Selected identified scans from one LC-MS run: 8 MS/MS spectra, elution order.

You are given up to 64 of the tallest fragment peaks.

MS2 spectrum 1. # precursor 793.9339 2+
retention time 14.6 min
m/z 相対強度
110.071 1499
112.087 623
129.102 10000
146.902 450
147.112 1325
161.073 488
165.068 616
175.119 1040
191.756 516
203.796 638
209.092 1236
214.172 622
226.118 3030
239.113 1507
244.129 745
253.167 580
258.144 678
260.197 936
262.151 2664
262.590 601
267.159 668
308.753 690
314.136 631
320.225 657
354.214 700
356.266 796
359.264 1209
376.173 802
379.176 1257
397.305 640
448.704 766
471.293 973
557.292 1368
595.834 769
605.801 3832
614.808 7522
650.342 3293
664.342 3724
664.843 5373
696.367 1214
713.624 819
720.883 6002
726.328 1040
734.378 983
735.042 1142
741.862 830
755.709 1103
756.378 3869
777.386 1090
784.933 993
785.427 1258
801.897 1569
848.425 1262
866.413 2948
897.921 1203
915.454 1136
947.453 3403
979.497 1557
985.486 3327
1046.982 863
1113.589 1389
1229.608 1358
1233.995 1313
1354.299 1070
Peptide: YSLRQEAHKDVLK
Probability: 99%
Next best: none found
PTMs: none
Calculated monoisotopic mass: 1585.8576 Da
Backbone bonds with an ion: 7 of 12
Protein: Uncharacterized protein (VSAL_I2431, B6EK61)
Measured neutral mass: 1585.853 Da
Peak identities:
147.112,y1
260.197,y2
359.264,y3
777.386,b6
848.425,b7
985.486,b8
1113.589,b9
557.292,b9++
614.808,b10++
664.342,b11++
720.883,b12++
129.102,y1-H2O
605.801,b10-H2O++
784.933,p-H2O++
785.427,p-NH3++
110.071,imm H
112.087,imm R-NH3
664.843,b11++ M+1

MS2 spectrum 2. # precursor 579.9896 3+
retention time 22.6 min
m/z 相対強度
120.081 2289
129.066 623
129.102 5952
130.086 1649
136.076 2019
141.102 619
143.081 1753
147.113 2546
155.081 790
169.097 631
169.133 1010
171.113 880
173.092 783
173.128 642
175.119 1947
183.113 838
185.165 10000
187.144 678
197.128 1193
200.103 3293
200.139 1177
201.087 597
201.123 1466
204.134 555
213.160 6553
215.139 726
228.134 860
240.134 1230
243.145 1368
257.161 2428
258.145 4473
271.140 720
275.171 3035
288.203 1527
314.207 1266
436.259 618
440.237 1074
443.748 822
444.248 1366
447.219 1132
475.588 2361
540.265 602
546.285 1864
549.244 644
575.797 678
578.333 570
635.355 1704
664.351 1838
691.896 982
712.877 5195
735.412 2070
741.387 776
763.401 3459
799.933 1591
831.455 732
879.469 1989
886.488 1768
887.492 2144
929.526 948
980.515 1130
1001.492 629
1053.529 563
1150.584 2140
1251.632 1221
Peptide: LVTPGIRPVGSDVGDQK
Probability: 99%
Next best: none found
PTMs: none
Calculated monoisotopic mass: 1736.9421 Da
Backbone bonds with an ion: 8 of 16
Protein: Orotidine 5'-phosphate decarboxylase (pyrF, B6EIY4)
Measured neutral mass: 1736.947 Da
Peak identities:
147.113,y1
275.171,y2
447.219,y4
546.285,y5
1001.492,y10
664.351,y13++
712.877,y14++
475.588,y14+++
763.401,y15++
213.160,b2
314.207,b3
129.102,y1-H2O
130.086,y1-NH3
257.161,y2-H2O
258.145,y2-NH3
185.165,a2

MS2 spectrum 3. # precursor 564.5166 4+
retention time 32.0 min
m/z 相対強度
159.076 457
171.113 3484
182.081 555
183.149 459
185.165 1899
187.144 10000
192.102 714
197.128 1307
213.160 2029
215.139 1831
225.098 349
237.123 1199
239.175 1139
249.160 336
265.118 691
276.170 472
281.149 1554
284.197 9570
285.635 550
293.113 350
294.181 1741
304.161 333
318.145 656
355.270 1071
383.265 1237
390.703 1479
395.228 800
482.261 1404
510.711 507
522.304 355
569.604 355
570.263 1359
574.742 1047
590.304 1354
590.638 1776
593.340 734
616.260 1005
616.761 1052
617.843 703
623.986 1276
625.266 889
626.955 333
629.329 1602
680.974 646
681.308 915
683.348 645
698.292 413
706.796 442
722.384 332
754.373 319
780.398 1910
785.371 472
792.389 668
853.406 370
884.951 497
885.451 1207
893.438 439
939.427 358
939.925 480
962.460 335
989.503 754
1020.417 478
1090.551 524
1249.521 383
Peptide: TIYGDHDRFEQTYFSTFK
Probability: 99%
Next best: none found
PTMs: none
Calculated monoisotopic mass: 2254.0331 Da
Backbone bonds with an ion: 9 of 17
Protein: Acetyl-coenzyme A synthetase (acs, B6EN99)
Measured neutral mass: 2254.037 Da
Peak identities:
294.181,y2
395.228,y3
482.261,y4
629.329,y5
792.389,y6
893.438,y7
853.406,y13++
939.427,y15++
680.974,y16+++
215.139,b2
276.170,y2-H2O
197.128,b2-H2O
187.144,a2
681.308,y16+++ M+1
939.925,y15++ M+1
Looks chimeric with: EIYEAFVTR [z=2] - y4 522.304, y5 593.340, y6 722.384, y7 885.451

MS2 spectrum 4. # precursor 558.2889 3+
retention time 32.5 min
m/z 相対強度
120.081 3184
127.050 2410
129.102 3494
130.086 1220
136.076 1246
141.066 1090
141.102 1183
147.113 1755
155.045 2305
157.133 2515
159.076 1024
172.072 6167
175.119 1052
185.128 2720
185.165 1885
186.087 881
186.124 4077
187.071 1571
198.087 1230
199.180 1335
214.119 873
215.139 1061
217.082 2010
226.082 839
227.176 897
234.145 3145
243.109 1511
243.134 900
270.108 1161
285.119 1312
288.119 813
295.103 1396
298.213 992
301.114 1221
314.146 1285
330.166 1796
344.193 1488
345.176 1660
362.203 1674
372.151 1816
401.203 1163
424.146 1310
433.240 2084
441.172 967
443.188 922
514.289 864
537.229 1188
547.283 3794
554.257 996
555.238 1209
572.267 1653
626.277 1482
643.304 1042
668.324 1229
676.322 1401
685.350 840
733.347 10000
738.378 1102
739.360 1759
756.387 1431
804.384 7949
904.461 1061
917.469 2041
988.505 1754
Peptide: GNASEIIALAGENAQSK
Probability: 99%
Next best: none found
PTMs: none
Calculated monoisotopic mass: 1671.8428 Da
Backbone bonds with an ion: 13 of 16
Protein: Hydroxyethylthiazole kinase (thiM, B6ERB4)
Measured neutral mass: 1671.845 Da
Peak identities:
147.113,y1
234.145,y2
362.203,y3
433.240,y4
547.283,y5
676.322,y6
733.347,y7
804.384,y8
917.469,y9
988.505,y10
172.072,b2
243.109,b3
572.267,b6
685.350,b7
756.387,b8
129.102,y1-H2O
130.086,y1-NH3
344.193,y3-H2O
345.176,y3-NH3
155.045,b2-NH3
226.082,b3-NH3
441.172,b5-H2O
554.257,b6-H2O
555.238,b6-NH3
668.324,b7-NH3
738.378,b8-H2O
739.360,b8-NH3
141.066,internal-AS-H2O
157.133,internal-IA-CO
159.076,internal-AS
185.128,internal-IA
186.087,internal-NA
187.071,internal-GE
199.180,internal-II-CO
215.139,internal-EI-CO
217.082,internal-SE
227.176,internal-II
243.134,internal-EI
270.108,internal-ASE-H2O
288.119,internal-ASE
298.213,internal-IIA
301.114,internal-GEN
314.146,internal-NAQ
330.166,internal-SEI
372.151,internal-AGEN
401.203,internal-ASEI
443.188,internal-ENAQ

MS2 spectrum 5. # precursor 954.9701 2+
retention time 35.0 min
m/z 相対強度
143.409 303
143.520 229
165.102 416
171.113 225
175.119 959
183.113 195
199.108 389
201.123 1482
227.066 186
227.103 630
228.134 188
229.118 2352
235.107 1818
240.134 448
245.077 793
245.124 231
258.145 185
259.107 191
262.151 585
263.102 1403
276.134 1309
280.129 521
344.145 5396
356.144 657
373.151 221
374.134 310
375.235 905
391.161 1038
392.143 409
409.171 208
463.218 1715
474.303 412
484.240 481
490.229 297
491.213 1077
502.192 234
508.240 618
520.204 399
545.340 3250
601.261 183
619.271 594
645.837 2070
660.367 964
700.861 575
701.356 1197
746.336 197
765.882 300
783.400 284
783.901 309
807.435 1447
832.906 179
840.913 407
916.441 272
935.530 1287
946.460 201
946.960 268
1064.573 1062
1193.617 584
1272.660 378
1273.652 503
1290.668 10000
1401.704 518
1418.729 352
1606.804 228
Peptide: VEDFQPEEKFDAVLSR
Probability: 99%
Next best: none found
PTMs: none
Calculated monoisotopic mass: 1907.9265 Da
Backbone bonds with an ion: 14 of 15
Protein: Ribosomal RNA small subunit methyltransferase G (gidB, B6EHU7)
Measured neutral mass: 1907.926 Da
Peak identities:
175.119,y1
262.151,y2
375.235,y3
474.303,y4
545.340,y5
660.367,y6
807.435,y7
935.530,y8
1064.573,y9
1193.617,y10
1290.668,y11
645.837,y11++
1418.729,y12
783.400,y13++
840.913,y14++
229.118,b2
344.145,b3
491.213,b4
619.271,b5
245.124,y2-NH3
1272.660,y11-H2O
1273.652,y11-NH3
1401.704,y12-NH3
700.861,y12-H2O++
701.356,y12-NH3++
601.261,b5-H2O
201.123,a2
463.218,a4
946.460,p-NH3++
171.113,internal-AV
199.108,internal-PE-CO
227.066,internal-ED-H2O
227.103,internal-PE
235.107,internal-DF-CO
240.134,internal-EK-H2O
245.077,internal-ED
258.145,internal-EK
263.102,internal-DF
276.134,internal-FQ
356.144,internal-PEE
374.134,internal-EDF-H2O
391.161,internal-DFQ
392.143,internal-EDF
484.240,internal-PEEK
520.204,internal-EDFQ
746.336,internal-PEEKFD
783.901,y13++ M+1
946.960,p-NH3++ M+1

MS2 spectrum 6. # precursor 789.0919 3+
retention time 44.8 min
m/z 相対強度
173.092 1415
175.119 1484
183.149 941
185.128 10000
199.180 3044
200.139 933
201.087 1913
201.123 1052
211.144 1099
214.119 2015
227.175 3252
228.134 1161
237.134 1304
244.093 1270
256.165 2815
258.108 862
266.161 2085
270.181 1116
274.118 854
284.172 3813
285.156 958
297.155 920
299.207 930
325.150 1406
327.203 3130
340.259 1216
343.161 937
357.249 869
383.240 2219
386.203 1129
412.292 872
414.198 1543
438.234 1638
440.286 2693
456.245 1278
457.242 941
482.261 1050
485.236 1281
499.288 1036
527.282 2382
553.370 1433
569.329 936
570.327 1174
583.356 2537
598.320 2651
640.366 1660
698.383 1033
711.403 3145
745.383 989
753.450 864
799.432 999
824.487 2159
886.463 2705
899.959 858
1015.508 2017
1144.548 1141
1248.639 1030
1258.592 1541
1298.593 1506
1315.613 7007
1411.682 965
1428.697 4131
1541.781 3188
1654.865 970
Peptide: IAAEGGVLIILGNEESTDSIVHK
Probability: 99%
Next best: none found
PTMs: none
Calculated monoisotopic mass: 2364.2537 Da
Backbone bonds with an ion: 16 of 22
Protein: 3,4-dihydroxy-2-butanone 4-phosphate synthase (ribBA, B6EI98)
Measured neutral mass: 2364.254 Da
Peak identities:
284.172,y2
383.240,y3
583.356,y5
698.383,y6
799.432,y7
886.463,y8
1015.508,y9
1144.548,y10
1258.592,y11
1315.613,y12
1428.697,y13
1541.781,y14
1654.865,y15
185.128,b2
256.165,b3
598.320,b7
711.403,b8
824.487,b9
266.161,y2-H2O
1298.593,y12-NH3
1411.682,y13-NH3
570.327,a7
173.092,internal-AE-CO
199.180,internal-LI-CO
201.087,internal-AE
201.123,internal-SI
214.119,internal-GGV
227.175,internal-LI
237.134,internal-VH
244.093,internal-NE
258.108,internal-AEG
270.181,internal-GVL
285.156,internal-LGN
327.203,internal-GGVL
340.259,internal-LII
343.161,internal-EGGV
414.198,internal-LGNE

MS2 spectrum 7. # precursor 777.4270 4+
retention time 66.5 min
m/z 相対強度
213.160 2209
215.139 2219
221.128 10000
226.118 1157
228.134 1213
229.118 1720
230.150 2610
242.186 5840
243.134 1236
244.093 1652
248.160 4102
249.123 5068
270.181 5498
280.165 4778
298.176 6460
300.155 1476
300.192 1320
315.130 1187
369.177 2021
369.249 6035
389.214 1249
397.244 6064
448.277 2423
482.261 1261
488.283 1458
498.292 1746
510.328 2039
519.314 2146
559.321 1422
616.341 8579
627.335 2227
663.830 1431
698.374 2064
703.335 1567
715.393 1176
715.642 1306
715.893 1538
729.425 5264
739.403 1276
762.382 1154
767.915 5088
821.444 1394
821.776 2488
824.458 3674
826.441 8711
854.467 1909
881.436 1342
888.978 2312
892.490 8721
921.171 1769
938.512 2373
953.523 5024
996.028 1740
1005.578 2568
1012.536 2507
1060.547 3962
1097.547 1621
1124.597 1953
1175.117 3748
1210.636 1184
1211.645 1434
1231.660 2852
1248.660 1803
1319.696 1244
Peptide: FTPSLVITKEDVELGFERLDNALASLTK
Probability: 90%
Next best: none found
PTMs: none
Calculated monoisotopic mass: 3105.6598 Da
Backbone bonds with an ion: 16 of 27
Protein: Acetylornithine aminotransferase (aruC, B6EML3)
Measured neutral mass: 3105.679 Da
Peak identities:
248.160,y2
448.277,y4
519.314,y5
739.403,y13++
767.915,y14++
824.458,y15++
938.512,y17++
996.028,y18++
1060.547,y19++
1124.597,y20++
1175.117,y21++
821.444,y22+++
854.467,y23+++
921.171,y25+++
953.523,y26+++
715.393,y26++++
249.123,b2
1231.660,b11
888.978,b16++
230.150,y2-H2O
221.128,a2
280.165,internal-PSL-H2O
298.176,internal-PSL
300.155,internal-ELG
300.192,internal-SLV
397.244,internal-PSLV
510.328,internal-PSLVI
715.642,y26++++ M+1
715.893,y26++++ M+2
821.776,y22+++ M+1

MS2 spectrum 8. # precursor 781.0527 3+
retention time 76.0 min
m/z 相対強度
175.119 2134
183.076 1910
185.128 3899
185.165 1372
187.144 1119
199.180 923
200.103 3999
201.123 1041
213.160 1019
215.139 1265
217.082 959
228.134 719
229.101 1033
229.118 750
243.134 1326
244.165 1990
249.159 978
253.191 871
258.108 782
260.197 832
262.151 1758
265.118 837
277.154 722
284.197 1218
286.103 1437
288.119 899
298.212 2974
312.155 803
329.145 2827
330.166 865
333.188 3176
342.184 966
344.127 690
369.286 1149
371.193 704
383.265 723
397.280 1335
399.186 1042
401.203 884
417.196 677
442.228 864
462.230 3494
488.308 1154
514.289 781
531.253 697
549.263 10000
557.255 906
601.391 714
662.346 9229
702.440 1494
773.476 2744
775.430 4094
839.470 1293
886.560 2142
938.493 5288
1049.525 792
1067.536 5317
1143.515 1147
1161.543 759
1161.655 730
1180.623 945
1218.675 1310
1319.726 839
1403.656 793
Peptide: AQELDSTLSDTIEYLLSEASR
Probability: 99%
Next best: none found
PTMs: none
Calculated monoisotopic mass: 2340.1333 Da
Backbone bonds with an ion: 14 of 20
Protein: Macrodomain Ter protein (matP, B6ELS5)
Measured neutral mass: 2340.136 Da
Peak identities:
175.119,y1
262.151,y2
333.188,y3
462.230,y4
549.263,y5
662.346,y6
775.430,y7
938.493,y8
1067.536,y9
1180.623,y10
200.103,b2
329.145,b3
442.228,b4
557.255,b5
1403.656,b13
531.253,y5-H2O
1049.525,y9-H2O
183.076,b2-NH3
1143.515,b11-H2O
187.144,internal-TL-CO
201.123,internal-LS
215.139,internal-TL
217.082,internal-DT
229.118,internal-LD
243.134,internal-EL
249.159,internal-YL-CO
258.108,internal-QE
277.154,internal-YL
288.119,internal-SEA
312.155,internal-DTI-H2O
330.166,internal-DTI
371.193,internal-QEL
401.203,internal-LSEA
417.196,internal-LDST
Looks chimeric with: IALVVDPMLATGGSMIATLDLLK [z=3] - b2 185.128, y2 260.197, b3 298.212, b4 397.280, y4 488.308, y5 601.391, y6 702.440, y7 773.476, b8 839.470, y8 886.560, y11 1161.655, y12 1218.675, y13 1319.726

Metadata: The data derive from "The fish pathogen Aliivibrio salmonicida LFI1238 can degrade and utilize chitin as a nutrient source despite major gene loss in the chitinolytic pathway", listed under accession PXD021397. Taxonomy: Aliivibrio salmonicida LFI1238. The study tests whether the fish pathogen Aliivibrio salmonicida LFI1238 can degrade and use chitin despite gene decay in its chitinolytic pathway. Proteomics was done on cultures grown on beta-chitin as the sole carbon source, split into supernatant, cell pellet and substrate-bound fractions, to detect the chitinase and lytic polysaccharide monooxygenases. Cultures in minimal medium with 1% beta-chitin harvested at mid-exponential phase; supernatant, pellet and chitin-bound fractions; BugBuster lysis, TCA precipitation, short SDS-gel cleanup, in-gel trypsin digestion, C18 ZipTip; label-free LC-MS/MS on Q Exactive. Sample details: strain: LFI1238; medium: minimal medium with 1% beta-chitin as sole carbon source; time: mid-exponential phase. The digest was prepared with trypsin. Spectra were recorded on Q Exactive using HCD fragmentation.